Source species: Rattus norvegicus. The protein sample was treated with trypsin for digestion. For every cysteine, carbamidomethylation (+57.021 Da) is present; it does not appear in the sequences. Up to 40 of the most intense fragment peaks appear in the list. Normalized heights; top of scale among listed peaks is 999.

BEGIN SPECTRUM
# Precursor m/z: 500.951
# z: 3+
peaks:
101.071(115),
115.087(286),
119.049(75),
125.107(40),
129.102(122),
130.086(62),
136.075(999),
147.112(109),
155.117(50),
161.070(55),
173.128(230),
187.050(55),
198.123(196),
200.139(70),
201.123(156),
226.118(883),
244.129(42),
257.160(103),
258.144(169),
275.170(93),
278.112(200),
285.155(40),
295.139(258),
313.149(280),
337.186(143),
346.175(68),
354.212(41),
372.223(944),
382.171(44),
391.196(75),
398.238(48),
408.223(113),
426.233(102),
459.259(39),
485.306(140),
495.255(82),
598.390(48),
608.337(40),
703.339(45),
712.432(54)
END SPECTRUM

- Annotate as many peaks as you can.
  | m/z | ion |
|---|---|
| 101.071 | immonium Q |
| 129.102 | y1-H2O+ |
| 130.086 | y1-NH3+ |
| 136.075 | immonium Y |
| 147.112 | y1+ |
| 173.128 | a2+ |
| 198.123 | int(PQ-CO) |
| 201.123 | b2+ |
| 226.118 | int(PQ) |
| 257.160 | y2-H2O+ |
| 258.144 | y2-NH3+ |
| 275.170 | y2+ |
| 278.112 | int(YN) |
| 295.139 | int(SPQ-H2O) |
| 313.149 | int(SPQ) |
| 354.212 | y3-H2O+ |
| 372.223 | y3+ |
| 391.196 | int(IYN) |
| 398.238 | a4+ |
| 408.223 | b4-H2O+ |
| 426.233 | b4+ |
| 485.306 | y4+ |
| 495.255 | b5-H2O+ |
| 598.390 | y5+ |
| 608.337 | b6-H2O+ |
| 703.339 | int(PQSIYN) |
| 712.432 | y6+ |

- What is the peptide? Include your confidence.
    LSPQSIYNLLPQK, 99%

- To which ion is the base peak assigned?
  m/z 136.075 is assigned as immonium Y, that is, the immonium ion of tyrosine.